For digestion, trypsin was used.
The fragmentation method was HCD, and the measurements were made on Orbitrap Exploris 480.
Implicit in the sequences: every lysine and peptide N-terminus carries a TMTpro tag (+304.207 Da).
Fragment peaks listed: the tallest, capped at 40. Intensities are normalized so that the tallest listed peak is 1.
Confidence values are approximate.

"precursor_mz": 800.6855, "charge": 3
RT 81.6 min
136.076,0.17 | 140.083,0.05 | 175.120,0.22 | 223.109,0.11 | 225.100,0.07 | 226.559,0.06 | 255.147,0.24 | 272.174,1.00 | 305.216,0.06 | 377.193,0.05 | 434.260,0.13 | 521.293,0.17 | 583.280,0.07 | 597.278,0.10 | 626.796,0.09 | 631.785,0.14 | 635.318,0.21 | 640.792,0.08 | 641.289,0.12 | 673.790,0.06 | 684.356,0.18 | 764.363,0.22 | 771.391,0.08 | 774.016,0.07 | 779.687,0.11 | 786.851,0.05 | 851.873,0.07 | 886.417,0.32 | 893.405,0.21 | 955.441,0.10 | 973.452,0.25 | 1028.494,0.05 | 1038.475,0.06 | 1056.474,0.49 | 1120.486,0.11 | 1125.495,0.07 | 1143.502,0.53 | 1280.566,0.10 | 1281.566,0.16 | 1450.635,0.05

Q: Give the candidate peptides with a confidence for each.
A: ESYSDSM(+15.99)HSYEEFSEPR (prob. 99%)

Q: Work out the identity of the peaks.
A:
175.12  y1 +R
272.17  y2 +P
635.32  y5 +FSE
764.36  y6 +E
893.41  y7 +E
1056.47  y8 +Y
1143.50  y9 +S
1280.57  y10 +H
434.26  b1 +E
521.29  b2 +S
684.36  b3 +Y
771.39  b4 +S
886.42  b5 +D
973.45  b6 +S
1120.49  b7 +M(+15.99)
255.15  y2-NH3
1125.50  y9-H2O
631.79  y10-H2O²⁺
1450.64  y12-CH4SO
955.44  b6-H2O
225.10  internal HS
136.08  imm Y
305.22  cleaved tag

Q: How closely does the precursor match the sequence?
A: m/z (calc) = 800.6801; error = +6.8 ppm.

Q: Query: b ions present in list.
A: b1, b2, b3, b4, b5, b6 and b7.

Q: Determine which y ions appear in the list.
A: y1, y2, y5, y6, y7, y8, y9 and y10.